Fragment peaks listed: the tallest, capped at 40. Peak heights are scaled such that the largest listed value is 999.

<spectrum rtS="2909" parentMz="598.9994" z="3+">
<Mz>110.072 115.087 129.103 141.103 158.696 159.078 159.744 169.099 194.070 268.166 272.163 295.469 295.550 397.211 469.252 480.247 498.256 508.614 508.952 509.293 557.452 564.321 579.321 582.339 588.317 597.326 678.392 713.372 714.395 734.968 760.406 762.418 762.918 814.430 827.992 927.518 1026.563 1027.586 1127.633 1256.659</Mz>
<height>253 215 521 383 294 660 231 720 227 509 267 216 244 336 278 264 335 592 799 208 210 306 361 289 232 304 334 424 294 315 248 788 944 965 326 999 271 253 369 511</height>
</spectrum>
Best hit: TGLPAVETVLTMLHAGGK
Conf.: 0.99
Next best: -
PTMs: none
Intensity explained: 66%
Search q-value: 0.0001
Measured neutral mass: 1793.976 Da
Stretches of unproven order: T1-G2, P4-V6, H14-K18
Assigned peaks:
* 927.518 = y9
* 814.430 = y8
* 762.918 = y15++ M+1
* 508.952 = y15+++ M+1
* 762.418 = y15++
* 159.078 = b2
* 508.614 = y15+++
* 129.103 = y1-H2O
* 1256.659 = y12
* 268.166 = int(GLP)
* 713.372 = y7
* 1127.633 = y11
* 397.211 = int(PAVE)
* 498.256 = int(PAVET)
* 564.321 = y11++
* 597.326 = int(PAVETV)
* 582.339 = y6
* 469.252 = y5
* 1026.563 = y10
* 272.163 = b3
* 110.072 = immonium H

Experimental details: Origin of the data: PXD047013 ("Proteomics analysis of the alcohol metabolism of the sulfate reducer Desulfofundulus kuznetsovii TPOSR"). The sample material stems from Desulfofundulus sp. TPOSR. Digestion enzyme: trypsin. Instrument used: Orbitrap Exploris 480. Fragmentation used: HCD.